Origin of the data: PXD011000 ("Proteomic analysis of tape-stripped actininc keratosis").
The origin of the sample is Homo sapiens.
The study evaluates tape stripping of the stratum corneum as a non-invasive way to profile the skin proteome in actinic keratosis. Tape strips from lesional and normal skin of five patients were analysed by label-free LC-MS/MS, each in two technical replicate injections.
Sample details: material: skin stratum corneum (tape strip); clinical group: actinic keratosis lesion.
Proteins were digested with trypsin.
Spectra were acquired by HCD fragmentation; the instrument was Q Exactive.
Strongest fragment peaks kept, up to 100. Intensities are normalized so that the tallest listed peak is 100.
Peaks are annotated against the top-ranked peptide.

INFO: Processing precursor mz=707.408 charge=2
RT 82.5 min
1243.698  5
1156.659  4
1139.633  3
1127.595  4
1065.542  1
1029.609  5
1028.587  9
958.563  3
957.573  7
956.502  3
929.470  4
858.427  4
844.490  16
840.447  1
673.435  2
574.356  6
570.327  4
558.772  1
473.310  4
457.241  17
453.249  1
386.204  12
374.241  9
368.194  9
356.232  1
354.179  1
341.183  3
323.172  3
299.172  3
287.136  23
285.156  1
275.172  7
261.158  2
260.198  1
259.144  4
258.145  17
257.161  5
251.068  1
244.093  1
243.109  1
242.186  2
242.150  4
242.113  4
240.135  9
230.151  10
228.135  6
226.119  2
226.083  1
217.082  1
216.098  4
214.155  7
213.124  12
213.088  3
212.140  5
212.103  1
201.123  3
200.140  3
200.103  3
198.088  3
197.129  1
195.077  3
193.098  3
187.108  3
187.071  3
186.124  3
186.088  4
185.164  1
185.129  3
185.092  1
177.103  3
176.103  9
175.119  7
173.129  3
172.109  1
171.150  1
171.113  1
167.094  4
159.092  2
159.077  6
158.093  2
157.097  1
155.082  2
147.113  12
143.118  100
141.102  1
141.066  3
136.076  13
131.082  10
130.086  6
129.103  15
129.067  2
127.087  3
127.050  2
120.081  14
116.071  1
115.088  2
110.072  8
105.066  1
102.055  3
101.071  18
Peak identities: 147.113 y1, 275.172 y2, 374.241 y3, 473.310 y4, 574.356 y5, 844.490 y8, 957.573 y9, 1156.659 y11, 1243.698 y12, 171.113 b1, 258.145 b2, 386.204 b3, 457.241 b4, 570.327 b5, 1139.633 b11, 129.103 y1-18, 130.086 y1-17, 257.161 y2-18, 356.232 y3-18, 240.135 b2-18, 368.194 b3-18, 143.118 a1, 230.151 a2, 172.109 int. QA-28, 173.129 int. VT-28, 185.129 int. AL, 198.088 int. SQ-18, 200.103 int. QA, 200.140 int. VQ-28, 201.123 int. VT, 216.098 int. SQ, 228.135 int. VQ, 242.150 int. ALG, 285.156 int. LGN, 287.136 int. SQA, 101.071 immonium Q
Sequences that fit: {"[Carbamidomethyl]-LSQALGNVTVVQK": 0.90}
Explained intensity: 61%
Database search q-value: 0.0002
Species: Homo sapiens
Observed mass: 1412.801 Da